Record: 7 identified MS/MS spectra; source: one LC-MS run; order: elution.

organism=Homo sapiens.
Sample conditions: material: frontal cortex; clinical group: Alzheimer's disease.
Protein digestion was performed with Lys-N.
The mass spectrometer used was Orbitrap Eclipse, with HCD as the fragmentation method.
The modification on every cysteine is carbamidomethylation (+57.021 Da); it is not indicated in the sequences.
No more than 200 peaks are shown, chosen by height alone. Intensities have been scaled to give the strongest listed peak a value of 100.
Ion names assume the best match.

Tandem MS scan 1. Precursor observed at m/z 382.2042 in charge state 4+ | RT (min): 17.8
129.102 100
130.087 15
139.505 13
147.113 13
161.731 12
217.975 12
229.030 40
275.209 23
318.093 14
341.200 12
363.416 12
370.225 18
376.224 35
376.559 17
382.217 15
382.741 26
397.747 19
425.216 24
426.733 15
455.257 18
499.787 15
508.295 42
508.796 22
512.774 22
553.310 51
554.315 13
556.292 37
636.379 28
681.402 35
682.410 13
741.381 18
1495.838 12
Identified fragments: 425.216 y3 +SYR | 553.310 y4 +K | 681.402 y5 +K | 341.200 y5^2+ | 397.747 y6^2+ +I | 455.257 y7^2+ +D | 512.774 y8^2+ +D | 556.292 y9^2+ +S | 318.093 internal SDD | 554.315 y4 isotope | 682.410 y5 isotope
Peptide: KNATSDDIKKSYR
How sure: 99%
Lower-ranked matches: n/a
Calculated monoisotopic mass: 1524.7896 Da
Mass error: -1.3 ppm
Share of listed intensity explained: 34%
Bonds covered: 7 of 12
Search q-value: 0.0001
Taxon: Homo sapiens
Order not fixed by the main ion series: K1-T4, S11-R13

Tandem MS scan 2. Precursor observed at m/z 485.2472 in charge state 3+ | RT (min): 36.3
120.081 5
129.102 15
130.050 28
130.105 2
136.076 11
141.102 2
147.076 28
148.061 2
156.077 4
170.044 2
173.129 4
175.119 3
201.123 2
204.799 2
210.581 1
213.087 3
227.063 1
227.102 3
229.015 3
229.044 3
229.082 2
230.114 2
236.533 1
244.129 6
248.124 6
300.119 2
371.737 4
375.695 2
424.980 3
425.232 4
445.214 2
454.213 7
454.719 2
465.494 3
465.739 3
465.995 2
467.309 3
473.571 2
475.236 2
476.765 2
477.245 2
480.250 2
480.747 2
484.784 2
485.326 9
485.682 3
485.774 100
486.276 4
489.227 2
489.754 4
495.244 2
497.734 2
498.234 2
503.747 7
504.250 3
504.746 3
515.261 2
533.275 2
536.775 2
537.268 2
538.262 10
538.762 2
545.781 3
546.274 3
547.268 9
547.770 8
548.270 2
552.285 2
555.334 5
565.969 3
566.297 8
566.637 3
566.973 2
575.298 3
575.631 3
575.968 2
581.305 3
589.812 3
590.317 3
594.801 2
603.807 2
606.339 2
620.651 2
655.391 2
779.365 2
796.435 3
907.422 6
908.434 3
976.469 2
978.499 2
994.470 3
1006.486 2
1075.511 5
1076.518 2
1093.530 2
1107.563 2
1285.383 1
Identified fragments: 147.076 y1 +Q | 248.124 y2 +T | 907.422 b7 | 454.213 b7^2+ | 1006.486 b8 +V | 503.747 b8^2+ | 1093.530 b9 +S | 547.268 b9^2+ | 603.807 b10^2+ +L | 130.050 y1-NH3 | 230.114 y2-H2O | 445.214 b7-H2O^2+ | 495.244 b8-NH3^2+ | 1075.511 b9-H2O | 538.262 b9-H2O^2+ | 594.801 b10-H2O^2+ | 978.499 a8 | 173.129 internal SL-CO | 201.123 internal SL | 136.076 imm Y | 454.719 b7^2+ isotope | 504.250 b8^2+ isotope | 538.762 b9-H2O^2+ isotope | 547.770 b9^2+ isotope | 548.270 b9^2+ 2nd isotope | 1076.518 b9-H2O isotope
Peptide: KNRESYEVSLTQ
How sure: 90%
Lower-ranked matches: n/a
Calculated monoisotopic mass: 1452.7209 Da
Mass error: -0.8 ppm
Share of listed intensity explained: 34%
Bonds covered: 5 of 11
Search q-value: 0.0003
Taxon: Homo sapiens
Order not fixed by the main ion series: K1-E7

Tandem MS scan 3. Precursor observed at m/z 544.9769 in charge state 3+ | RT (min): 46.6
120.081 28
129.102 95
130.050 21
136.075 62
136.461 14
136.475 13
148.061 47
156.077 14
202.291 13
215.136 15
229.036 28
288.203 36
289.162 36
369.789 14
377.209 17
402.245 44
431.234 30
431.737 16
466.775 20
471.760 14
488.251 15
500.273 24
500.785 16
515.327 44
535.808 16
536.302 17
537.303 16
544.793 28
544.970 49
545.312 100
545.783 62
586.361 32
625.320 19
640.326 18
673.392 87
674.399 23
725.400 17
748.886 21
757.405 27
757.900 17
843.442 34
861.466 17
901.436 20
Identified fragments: 289.162 y3 +GGR | 402.245 y4 +I | 515.327 y5 +L | 586.361 y6 +A | 673.392 y7 +S | 861.466 b8 | 431.234 b8^2+ | 500.273 y11-H2O^2+ | 535.808 y12-H2O^2+ | 536.302 y12-NH3^2+ | 757.405 b7-NH3 | 843.442 b8-H2O | 471.760 b9-H2O^2+ | 136.075 imm Y | 431.737 b8^2+ isotope | 674.399 y7 isotope
Peptide: KYRPASASVSALIGGR
How sure: 90%
Lower-ranked matches: n/a
Calculated monoisotopic mass: 1631.9107 Da
Mass error: -1.1 ppm
Share of listed intensity explained: 40%
Bonds covered: 6 of 15
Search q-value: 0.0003
Taxon: Homo sapiens
Order not fixed by the main ion series: K1-S8, G14-R16

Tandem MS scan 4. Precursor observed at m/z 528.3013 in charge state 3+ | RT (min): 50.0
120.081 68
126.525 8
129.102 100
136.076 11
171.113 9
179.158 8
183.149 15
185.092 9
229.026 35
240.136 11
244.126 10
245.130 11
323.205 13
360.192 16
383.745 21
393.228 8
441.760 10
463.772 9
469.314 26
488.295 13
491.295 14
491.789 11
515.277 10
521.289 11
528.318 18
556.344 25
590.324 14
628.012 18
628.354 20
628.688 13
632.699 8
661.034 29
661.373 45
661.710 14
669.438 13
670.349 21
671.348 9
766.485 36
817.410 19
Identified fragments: 469.314 y4 | 556.344 y5 +S | 669.438 y6 +L | 766.485 y7 +P | 383.745 y7^2+ | 670.349 b6 | 817.410 b7 +F | 129.102 y1-H2O | 240.136 b2-H2O | 120.081 imm F | 671.348 b6 isotope
Peptide: KESVPEFPLSPPKK
How sure: 90%
Lower-ranked matches: n/a
Calculated monoisotopic mass: 1581.8766 Da
Mass error: +3.4 ppm
Share of listed intensity explained: 46%
Bonds covered: 5 of 13
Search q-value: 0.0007
Taxon: Homo sapiens
Order not fixed by the main ion series: K1-E6, P11-K14

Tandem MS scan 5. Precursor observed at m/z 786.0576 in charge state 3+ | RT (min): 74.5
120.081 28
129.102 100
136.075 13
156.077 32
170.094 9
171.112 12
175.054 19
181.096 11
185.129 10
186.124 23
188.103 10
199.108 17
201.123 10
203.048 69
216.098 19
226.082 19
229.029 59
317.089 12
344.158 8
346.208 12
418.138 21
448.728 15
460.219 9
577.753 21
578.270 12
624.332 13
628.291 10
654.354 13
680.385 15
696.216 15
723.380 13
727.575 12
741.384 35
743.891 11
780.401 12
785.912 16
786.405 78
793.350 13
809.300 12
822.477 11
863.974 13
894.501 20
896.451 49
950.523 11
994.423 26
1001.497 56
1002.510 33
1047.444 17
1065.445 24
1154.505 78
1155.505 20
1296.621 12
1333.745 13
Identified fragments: 156.077 y1 +H | 896.451 y9 | 448.728 y9^2+ | 186.124 b2 +KG | 654.354 b8 | 741.384 b9 +S | 1001.497 b11 +PY | 723.380 b9-H2O | 216.098 internal GSA | 460.219 internal PTFN | 120.081 imm F | 136.075 imm Y
Peptide: KGGPGSAVSPYPTFNPSSDVAALH
How sure: 90%
Lower-ranked matches: n/a
Calculated monoisotopic mass: 2355.1495 Da
Mass error: +0.6 ppm
Share of listed intensity explained: 25%
Bonds covered: 6 of 23
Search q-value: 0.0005
Taxon: Homo sapiens
Order not fixed by the main ion series: K1-G2, G3-V8, P10-Y11, P12-N15, P16-L23

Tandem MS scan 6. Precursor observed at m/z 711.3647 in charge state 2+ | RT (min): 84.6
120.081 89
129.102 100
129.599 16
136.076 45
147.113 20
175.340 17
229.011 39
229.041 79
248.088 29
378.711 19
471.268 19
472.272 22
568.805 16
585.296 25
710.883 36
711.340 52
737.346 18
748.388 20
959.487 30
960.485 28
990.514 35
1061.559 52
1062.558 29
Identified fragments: 248.088 y2 +ND | 472.272 b4 | 748.388 b6 +FE | 990.514 b8 +LE | 1061.559 b9 +A | 120.081 imm F | 1062.558 b9 isotope
Peptide: KTLEFELEALND
How sure: 90%
Lower-ranked matches: n/a
Calculated monoisotopic mass: 1420.7086 Da
Mass error: +4.4 ppm
Share of listed intensity explained: 33%
Bonds covered: 5 of 11
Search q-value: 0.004
Taxon: Homo sapiens
Order not fixed by the main ion series: K1-E4, F5-E6, L7-E8, N11-D12

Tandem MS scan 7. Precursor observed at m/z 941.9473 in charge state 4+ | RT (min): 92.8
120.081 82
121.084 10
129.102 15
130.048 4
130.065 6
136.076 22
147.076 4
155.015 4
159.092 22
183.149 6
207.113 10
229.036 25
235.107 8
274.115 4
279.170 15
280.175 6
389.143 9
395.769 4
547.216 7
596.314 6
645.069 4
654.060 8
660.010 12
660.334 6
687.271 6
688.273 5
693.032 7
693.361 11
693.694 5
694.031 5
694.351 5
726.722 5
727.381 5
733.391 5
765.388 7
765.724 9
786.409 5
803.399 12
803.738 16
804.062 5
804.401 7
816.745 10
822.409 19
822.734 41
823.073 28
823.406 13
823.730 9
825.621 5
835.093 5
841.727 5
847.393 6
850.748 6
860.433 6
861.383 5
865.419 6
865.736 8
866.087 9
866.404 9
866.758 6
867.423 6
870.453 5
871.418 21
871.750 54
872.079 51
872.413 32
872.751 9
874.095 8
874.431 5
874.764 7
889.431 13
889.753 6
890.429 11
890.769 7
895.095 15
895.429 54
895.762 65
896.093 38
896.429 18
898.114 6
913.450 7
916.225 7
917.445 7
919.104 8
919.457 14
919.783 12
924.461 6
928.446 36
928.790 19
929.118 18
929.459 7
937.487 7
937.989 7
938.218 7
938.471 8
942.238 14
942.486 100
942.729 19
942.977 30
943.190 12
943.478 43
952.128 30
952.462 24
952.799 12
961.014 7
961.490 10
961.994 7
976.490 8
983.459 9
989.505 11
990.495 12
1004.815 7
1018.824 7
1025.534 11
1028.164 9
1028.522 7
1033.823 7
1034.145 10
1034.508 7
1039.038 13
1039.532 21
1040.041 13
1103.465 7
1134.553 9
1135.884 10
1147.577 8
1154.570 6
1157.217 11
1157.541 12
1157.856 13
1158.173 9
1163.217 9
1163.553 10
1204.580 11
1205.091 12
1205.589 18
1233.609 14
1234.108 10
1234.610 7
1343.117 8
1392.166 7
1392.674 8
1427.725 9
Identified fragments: 279.170 y2 +FL | 983.459 y9 | 596.314 b12^2+ | 961.014 b18^2+ | 989.505 b19^2+ +G | 660.010 b19^3+ | 1039.038 b20^2+ +V | 693.032 b20^3+ | 726.722 b21^3+ +T | 1204.580 b23^2+ +DD | 803.399 b23^3+ | 822.409 b24^3+ +G | 871.418 b25^3+ +M(+15.99) | 895.095 b26^3+ +A | 120.081 imm F | 159.092 imm W | 121.084 imm F isotope | 280.175 y2 isotope | 693.361 b20^3+ isotope | 693.694 b20^3+ 2nd isotope | 694.031 b20^3+ 3rd isotope | 803.738 b23^3+ isotope | 871.750 b25^3+ isotope | 872.079 b25^3+ 2nd isotope | 872.413 b25^3+ 3rd isotope | 1039.532 b20^2+ isotope | 1040.041 b20^2+ 2nd isotope | 1205.091 b23^2+ isotope | 1205.589 b23^2+ 2nd isotope
Peptide: KADRAGVLAGHDNRVSCLGVTDDGM(+15.99)AVATGSWDSFL
How sure: 90%
Lower-ranked matches: n/a
Calculated monoisotopic mass: 3763.7683 Da
Mass error: -2.2 ppm
Share of listed intensity explained: 28%
Bonds covered: 11 of 35
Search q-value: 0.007
Taxon: Homo sapiens
Order not fixed by the main ion series: K1-D12, N13-L18, A28-S34, F35-L36